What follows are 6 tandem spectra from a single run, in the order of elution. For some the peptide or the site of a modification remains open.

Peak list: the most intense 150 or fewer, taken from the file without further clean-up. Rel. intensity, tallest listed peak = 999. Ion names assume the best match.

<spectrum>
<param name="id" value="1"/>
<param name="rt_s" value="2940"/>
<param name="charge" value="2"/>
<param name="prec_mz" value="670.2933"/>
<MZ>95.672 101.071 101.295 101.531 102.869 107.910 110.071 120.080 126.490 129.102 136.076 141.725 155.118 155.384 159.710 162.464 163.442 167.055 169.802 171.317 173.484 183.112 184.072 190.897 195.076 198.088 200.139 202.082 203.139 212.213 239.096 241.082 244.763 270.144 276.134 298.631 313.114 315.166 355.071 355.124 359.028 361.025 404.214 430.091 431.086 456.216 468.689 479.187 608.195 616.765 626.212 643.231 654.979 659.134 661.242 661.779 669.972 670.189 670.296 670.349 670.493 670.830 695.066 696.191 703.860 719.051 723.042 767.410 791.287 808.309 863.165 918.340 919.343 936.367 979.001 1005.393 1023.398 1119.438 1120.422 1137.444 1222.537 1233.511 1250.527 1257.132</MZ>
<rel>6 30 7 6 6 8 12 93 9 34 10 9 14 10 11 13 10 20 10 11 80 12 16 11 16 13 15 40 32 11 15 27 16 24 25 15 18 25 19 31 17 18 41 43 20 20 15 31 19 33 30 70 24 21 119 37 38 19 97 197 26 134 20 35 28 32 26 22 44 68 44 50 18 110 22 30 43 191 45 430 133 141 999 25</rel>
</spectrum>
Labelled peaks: y2+ +IA 203.139; y4+ +SN 404.214; b6+ 661.242; b7+ +F 808.309; b8+ +Q 936.367; b9+ +S 1023.398; b10+ +N 1137.444; b11+ +I 1250.527; b2-NH3+ 241.082; b3-NH3+ 355.124; b6-H2O+ 643.231; b7-NH3+ 791.287; b9-H2O+ 1005.393; b10-H2O+ 1119.438; b10-NH3+ 1120.422; b11-NH3+ 1233.511; a1+ 101.071; a11+ 1222.537; p-NH3++ 661.779; p++ 670.296; int(NS-H2O) 184.072; int(NS) 202.082; int(FQ) 276.134; int(SNI) 315.166; Imm-F 120.080
Likeliest peptide: QENSSDFQSNIA (95%)
PTMs: none | Mass error: +2.4 ppm | Organism: Homo sapiens | Precursor neutral mass: 1338.572 Da

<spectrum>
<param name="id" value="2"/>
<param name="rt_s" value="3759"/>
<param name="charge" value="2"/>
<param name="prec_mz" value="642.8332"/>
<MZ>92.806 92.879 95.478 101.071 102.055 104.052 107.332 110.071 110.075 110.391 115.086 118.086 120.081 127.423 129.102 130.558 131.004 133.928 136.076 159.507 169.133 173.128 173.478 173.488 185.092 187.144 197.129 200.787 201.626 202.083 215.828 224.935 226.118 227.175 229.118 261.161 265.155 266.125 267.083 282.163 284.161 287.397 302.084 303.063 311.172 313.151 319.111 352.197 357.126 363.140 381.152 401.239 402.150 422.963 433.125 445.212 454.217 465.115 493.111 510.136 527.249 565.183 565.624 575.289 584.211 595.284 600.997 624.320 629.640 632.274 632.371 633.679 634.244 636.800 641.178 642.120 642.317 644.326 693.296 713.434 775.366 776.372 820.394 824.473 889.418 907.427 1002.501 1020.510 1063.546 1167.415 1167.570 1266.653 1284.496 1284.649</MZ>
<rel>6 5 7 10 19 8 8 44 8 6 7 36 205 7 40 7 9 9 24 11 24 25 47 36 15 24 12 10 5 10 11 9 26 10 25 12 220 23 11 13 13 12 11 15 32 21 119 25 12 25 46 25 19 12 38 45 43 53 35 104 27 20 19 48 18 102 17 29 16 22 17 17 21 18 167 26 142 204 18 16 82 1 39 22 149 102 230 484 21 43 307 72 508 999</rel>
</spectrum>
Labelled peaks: y1+ +V 118.086; y2+ +F 265.155; b3+ +TIH 352.197; b5+ +QD 595.284; b7+ +PQ 820.394; b8+ +S 907.427; b8++ 454.217; b9+ +I 1020.510; b10+ +F 1167.570; y9-NH3++ 527.249; b2-H2O+ 197.129; b8-H2O+ 889.418; b8-H2O++ 445.212; b9-H2O+ 1002.501; b10-H2O++ 575.289; a2+ 187.144; p+ 1284.649; int(PQ) 226.118; int(IF) 261.161; int(HQ) 266.125; int(PQS) 313.151; int(HQD) 381.152; Imm-Q 101.071; Imm-H 110.071; Imm-F 120.081
Likeliest peptide: TIHQDPQSIFV (98%)
PTMs: none | Mass error: +0.7 ppm | Organism: Homo sapiens | Precursor neutral mass: 1283.652 Da

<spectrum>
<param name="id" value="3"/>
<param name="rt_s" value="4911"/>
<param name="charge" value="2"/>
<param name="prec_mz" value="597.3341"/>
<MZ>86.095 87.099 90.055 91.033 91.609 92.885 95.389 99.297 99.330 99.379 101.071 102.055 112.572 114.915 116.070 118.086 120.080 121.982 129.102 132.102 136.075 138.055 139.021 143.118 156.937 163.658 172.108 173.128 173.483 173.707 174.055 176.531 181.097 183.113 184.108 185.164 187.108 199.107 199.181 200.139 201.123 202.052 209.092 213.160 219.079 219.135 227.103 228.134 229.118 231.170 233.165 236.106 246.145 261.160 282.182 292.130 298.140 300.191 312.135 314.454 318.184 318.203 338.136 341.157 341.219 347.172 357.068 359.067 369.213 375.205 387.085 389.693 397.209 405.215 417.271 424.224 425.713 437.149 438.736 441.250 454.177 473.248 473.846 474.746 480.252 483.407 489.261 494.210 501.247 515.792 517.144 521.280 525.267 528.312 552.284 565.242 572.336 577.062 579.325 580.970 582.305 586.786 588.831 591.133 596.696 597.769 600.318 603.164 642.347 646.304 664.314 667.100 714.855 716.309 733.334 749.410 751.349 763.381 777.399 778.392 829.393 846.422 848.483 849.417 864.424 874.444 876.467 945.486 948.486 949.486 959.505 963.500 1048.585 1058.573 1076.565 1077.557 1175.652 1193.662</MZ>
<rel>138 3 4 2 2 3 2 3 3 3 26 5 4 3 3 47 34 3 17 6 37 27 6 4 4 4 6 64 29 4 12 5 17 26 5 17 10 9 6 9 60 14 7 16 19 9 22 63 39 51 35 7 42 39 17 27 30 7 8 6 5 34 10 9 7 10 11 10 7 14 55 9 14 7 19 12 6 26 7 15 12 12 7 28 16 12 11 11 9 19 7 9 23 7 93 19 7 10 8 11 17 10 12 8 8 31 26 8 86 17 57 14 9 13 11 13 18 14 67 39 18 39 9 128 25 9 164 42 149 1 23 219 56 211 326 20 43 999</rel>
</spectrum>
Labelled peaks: nothing assigned
Likeliest peptide: unassigned
Precursor neutral mass: 1192.654 Da
Part of the spectrum fits: FLYQPEAVQV [z=2] - y1+ 118.086; y2+ 246.145; b2+ 261.160; b3+ 424.224; b4+ 552.284; y6+ 642.347; b7+ 849.417; b8+ 948.486

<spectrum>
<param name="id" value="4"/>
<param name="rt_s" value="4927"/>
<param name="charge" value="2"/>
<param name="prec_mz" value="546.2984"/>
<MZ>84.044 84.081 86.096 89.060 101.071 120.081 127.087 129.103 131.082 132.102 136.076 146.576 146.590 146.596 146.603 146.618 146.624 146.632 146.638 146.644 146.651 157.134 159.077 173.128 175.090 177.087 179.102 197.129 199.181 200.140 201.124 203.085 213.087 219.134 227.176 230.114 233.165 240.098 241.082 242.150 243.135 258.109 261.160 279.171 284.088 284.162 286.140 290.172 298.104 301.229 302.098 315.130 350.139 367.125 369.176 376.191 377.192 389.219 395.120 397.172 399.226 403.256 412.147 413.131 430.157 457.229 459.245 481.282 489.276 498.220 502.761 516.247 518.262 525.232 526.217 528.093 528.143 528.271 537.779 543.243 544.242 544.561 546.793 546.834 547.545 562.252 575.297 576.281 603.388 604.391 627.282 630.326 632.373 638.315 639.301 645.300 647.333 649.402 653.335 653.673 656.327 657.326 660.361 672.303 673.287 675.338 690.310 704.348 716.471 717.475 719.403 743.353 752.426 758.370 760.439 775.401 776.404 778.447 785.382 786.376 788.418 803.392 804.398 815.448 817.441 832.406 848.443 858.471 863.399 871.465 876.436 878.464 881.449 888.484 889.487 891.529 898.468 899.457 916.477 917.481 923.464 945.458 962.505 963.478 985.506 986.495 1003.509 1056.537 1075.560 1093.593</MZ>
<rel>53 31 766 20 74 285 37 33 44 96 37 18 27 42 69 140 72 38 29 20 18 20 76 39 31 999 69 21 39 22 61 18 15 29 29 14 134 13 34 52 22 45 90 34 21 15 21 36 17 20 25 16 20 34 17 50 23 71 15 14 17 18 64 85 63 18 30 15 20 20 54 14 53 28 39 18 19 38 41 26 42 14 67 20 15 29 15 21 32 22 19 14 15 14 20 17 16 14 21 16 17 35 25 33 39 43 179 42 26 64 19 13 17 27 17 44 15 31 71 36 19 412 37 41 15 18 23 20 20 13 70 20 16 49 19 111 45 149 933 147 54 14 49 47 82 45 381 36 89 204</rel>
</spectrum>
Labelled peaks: nothing assigned
Likeliest peptide: unassigned
Precursor neutral mass: 1090.582 Da
Part of the spectrum fits: FLQEGDLISA [z=2] - y2+ 177.087; b2+ 261.160; y3+ 290.172; b3+ 389.219; y4+ 403.256; b4+ 518.262; b6+ 690.310; y7+ 704.348; b7+ 803.392; y8+ 832.406; b8+ 916.477; b9+ 1003.509

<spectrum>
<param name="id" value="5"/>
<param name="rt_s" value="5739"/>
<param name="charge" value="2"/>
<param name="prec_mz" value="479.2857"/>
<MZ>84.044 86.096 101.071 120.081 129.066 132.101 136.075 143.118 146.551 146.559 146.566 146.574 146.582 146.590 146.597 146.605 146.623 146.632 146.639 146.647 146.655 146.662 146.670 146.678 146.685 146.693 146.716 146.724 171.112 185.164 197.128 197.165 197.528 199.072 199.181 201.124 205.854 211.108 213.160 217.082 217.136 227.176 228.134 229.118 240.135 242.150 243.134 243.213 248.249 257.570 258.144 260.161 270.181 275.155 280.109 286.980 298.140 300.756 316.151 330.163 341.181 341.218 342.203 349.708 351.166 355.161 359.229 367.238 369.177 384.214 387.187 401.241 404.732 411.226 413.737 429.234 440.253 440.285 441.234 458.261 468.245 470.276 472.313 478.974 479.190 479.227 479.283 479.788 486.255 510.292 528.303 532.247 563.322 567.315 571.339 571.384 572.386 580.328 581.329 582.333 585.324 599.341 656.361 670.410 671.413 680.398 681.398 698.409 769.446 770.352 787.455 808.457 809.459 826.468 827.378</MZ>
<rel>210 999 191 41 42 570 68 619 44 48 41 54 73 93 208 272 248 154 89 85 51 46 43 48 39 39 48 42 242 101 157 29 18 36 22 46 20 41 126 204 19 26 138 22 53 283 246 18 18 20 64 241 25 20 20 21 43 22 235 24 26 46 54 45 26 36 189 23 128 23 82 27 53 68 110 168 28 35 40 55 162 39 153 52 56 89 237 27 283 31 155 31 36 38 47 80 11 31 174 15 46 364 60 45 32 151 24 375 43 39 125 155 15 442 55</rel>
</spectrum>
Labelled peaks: y1+ +L 132.101; y3+ +NL 359.229; y4+ +L 472.313; y5+ +V 571.384; y7+ +SE 787.455; b2+ +LG 171.112; b3+ +S 258.144; b4+ +E 387.187; b5+ +V 486.255; b6+ +L 599.341; b8+ +NL 826.468; y2-H2O+ 227.176; y3-H2O+ 341.218; y3-NH3+ 342.203; y7-H2O+ 769.446; b3-H2O+ 240.135; b4-H2O+ 369.177; b5-H2O+ 468.245; b6-H2O+ 581.329; b8-H2O+ 808.457; a2+ 143.118; a5+ 458.261; p-H2O++ 470.276; p++ 479.283; int(VL-CO) 185.164; int(SE-H2O) 199.072; int(EV-CO) 201.124; int(EV-H2O) 211.108; int(VL) 213.160; int(SE) 217.082; int(LN) 228.134; int(EV) 229.118; int(SEV-H2O) 298.140; int(SEV) 316.151; int(SEVL) 429.234; int(VLNL) 440.285; Imm-E-H2O 84.044; Imm-L/I 86.096; p++ iso1 479.788; y5+ iso1 572.386; b6-H2O+ iso1 582.333; b8-H2O+ iso1 809.459
Likeliest peptide: LGSEVLNLL (90%)
PTMs: none | Mass error: +2.7 ppm | Organism: Homo sapiens | Precursor neutral mass: 956.557 Da

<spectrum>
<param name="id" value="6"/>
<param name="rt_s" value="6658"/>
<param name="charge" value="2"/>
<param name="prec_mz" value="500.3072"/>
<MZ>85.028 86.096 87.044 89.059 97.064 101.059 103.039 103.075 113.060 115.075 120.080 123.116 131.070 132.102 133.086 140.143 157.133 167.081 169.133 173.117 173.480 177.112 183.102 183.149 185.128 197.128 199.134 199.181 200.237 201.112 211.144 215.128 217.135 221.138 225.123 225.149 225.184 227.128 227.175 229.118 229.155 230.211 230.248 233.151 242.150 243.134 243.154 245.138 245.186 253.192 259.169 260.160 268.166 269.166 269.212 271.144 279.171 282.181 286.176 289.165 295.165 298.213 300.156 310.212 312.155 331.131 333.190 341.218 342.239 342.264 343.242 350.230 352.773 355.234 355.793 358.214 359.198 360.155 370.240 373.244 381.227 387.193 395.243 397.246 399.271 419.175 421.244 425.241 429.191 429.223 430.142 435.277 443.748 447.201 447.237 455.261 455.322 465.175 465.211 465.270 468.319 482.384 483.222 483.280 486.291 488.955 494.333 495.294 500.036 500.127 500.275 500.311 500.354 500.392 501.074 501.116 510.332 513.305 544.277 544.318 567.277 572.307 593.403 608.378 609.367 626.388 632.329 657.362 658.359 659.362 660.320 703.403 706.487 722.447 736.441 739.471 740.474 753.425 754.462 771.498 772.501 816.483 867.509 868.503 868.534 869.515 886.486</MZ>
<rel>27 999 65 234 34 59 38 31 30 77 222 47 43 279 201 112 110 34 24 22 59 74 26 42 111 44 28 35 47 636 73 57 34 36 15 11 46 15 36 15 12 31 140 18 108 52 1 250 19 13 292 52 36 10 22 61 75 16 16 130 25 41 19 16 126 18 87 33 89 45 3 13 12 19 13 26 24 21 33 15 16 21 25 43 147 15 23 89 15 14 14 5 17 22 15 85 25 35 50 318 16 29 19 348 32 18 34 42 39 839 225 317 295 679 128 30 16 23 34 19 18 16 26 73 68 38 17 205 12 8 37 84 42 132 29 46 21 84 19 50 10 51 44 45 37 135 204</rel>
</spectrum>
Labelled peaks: nothing assigned
Likeliest peptide: unidentified
Precursor neutral mass: 998.600 Da

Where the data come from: In terms of species, the sample is from Homo sapiens. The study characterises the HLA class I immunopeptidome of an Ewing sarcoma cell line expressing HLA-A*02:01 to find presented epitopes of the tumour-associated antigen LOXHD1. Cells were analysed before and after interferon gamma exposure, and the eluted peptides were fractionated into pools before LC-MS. Recorded for this sample: run type: fraction series; strain: SK-N-MC expressing HLA-A*02:01; material: cells; health: Ewing sarcoma; treatment: untreated; extract: HLA class I peptides (bb7.2 immunoprecipitation); fraction: 2. Protease: none. Instrument = Orbitrap Fusion.